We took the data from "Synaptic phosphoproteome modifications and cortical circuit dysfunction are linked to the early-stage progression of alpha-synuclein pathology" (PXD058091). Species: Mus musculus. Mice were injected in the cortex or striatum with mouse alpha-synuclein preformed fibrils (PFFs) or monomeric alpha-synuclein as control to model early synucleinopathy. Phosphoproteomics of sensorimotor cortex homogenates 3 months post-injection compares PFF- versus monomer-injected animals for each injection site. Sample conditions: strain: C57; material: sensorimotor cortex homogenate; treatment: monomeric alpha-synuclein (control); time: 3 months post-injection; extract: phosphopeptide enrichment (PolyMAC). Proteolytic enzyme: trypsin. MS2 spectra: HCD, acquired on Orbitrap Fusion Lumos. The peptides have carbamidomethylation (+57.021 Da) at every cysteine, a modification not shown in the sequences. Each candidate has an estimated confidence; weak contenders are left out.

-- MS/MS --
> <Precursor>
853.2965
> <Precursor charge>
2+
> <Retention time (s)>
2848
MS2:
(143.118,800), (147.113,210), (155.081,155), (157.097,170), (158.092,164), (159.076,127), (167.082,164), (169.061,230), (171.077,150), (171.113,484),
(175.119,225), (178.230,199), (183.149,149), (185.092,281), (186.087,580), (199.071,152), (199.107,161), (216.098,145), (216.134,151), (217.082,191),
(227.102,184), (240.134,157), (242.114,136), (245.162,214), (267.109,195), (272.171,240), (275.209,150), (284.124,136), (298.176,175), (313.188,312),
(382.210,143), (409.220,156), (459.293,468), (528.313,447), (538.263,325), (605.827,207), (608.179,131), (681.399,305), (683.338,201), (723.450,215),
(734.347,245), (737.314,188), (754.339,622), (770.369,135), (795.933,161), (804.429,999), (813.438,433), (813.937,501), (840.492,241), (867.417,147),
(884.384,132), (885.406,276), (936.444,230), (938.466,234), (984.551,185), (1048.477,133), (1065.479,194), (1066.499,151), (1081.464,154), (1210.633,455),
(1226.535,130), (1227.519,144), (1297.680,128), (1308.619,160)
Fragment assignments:
  175.119 y(1) +R
  409.220 y(3) +FS
  538.263 y(4) +E
  754.339 y(6) +TD
  867.417 y(7) +I
  216.098 b(2) +QS
  158.092 y(1)-NH3
  737.314 y(6)-NH3
  936.444 y(8)-H3PO4
  1065.479 y(9)-H3PO4
  199.071 b(2)-NH3
Possible peptides:
  QSS(ph)CES(ph)ITDEFSR - 95%
Modifications: phosphorylation on S3 and phosphorylation on S6; Formula: C61H98N18O33P2S; Calculated monoisotopic mass: 1704.5740 Da; Error: +2.6 ppm; Explained intensity: 16%; Bonds covered: 6 of 12; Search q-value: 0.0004; Source protein: A-kinase anchor protein SPHKAP (Sphkap, Q6NSW3); Neutral mass: 1704.578 Da